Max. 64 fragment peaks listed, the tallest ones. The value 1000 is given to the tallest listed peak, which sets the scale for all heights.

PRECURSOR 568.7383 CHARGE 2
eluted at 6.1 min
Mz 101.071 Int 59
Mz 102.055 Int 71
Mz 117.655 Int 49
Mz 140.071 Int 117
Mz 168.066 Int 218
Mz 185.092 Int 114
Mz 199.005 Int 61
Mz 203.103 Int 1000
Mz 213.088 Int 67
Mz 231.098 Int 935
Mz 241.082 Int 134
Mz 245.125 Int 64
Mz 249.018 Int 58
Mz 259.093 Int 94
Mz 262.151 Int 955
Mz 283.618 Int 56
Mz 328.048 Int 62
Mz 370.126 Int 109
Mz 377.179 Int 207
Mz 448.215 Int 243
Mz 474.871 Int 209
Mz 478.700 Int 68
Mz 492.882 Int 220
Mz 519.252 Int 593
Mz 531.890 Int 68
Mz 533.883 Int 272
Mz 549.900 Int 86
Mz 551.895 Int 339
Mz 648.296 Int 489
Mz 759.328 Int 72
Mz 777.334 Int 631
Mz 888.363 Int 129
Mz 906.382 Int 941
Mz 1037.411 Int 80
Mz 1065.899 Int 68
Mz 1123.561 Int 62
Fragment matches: 262.151 -> y2, 377.179 -> y3, 448.215 -> y4, 519.252 -> y5, 648.296 -> y6, 777.334 -> y7, 906.382 -> y8, 231.098 -> b2, 245.125 -> y2-NH3, 759.328 -> y7-H2O, 888.363 -> y8-H2O, 213.088 -> b2-H2O, 203.103 -> a2, 241.082 -> internal EE-H2O, 259.093 -> internal EE, 102.055 -> Imm-E
Sequences that fit:
* TEEEEAADSR (confidence 0.99)
Modified residues: none
Calculated monoisotopic mass: 1135.4629 Da
Source protein: Magnesium-transporting ATPase, P-type 1 (mgtA, Q180M0)
Protein positions: 419-428
Taxon: Clostridioides difficile
Observed mass: 1135.462 Da

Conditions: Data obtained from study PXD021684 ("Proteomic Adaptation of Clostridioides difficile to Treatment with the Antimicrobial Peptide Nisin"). In terms of species, the sample is from Clostridioides difficile 630. Recorded for this sample: strain: 630Δerm; genotype: wild type; material: cells; medium: brain heart infusion; treatment: none (control, before nisin); time: 0 min; extract: membrane fraction; method: Q Exactive, top10 DDA. Digested with trypsin. Ion dissociation was performed by HCD.